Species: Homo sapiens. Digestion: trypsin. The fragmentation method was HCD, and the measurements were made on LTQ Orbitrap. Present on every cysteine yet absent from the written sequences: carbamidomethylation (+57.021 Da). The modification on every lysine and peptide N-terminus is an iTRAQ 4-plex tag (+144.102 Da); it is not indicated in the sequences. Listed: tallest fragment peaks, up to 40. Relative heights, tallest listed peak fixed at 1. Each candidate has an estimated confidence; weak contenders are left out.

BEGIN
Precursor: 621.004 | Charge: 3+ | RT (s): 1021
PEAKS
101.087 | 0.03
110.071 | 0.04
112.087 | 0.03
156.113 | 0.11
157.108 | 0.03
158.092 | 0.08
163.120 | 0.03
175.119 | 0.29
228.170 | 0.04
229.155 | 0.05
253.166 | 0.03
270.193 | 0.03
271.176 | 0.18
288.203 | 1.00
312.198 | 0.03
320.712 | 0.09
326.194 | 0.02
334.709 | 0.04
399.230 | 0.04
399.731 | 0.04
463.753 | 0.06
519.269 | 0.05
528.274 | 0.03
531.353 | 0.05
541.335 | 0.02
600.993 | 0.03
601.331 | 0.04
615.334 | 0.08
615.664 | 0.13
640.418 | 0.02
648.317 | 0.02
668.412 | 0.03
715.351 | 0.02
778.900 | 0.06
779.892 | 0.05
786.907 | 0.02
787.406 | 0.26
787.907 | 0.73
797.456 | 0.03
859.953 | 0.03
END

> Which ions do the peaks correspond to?
175.119: y(1)+
288.203: y(2)+
531.353: b(2)+
668.412: b(3)+
334.709: b(3)++
797.456: b(4)+
399.230: b(4)++
463.753: b(5)++
528.274: b(6)++
787.406: b(9)++
157.108: y(1)-H2O+
158.092: y(1)-NH3+
270.193: y(2)-H2O+
271.176: y(2)-NH3+
326.194: b(3)-NH3++
519.269: b(6)-H2O++
778.900: b(9)-NH3++
640.418: a(3)+
615.334: parent-NH3+++
648.317: EMKD internal
110.071: immonium H
112.087: immonium R-NH3
615.664: parent-NH3+++ 13C

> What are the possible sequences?
KNHEEEMKDLR
Confidence: secure

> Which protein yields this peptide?
Keratin, type I cytoskeletal 10 (KRT10, P13645), residues 285 to 295.

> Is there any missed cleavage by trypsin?
No cut occurred after K1 and K8, so the count is 2.

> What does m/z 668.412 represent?
The identity of the m/z 668.412 peak is b(3)+: the first 3 residues (KNH), charge 1+.

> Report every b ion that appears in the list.
b2, b3, b4, b5, b6 and b9.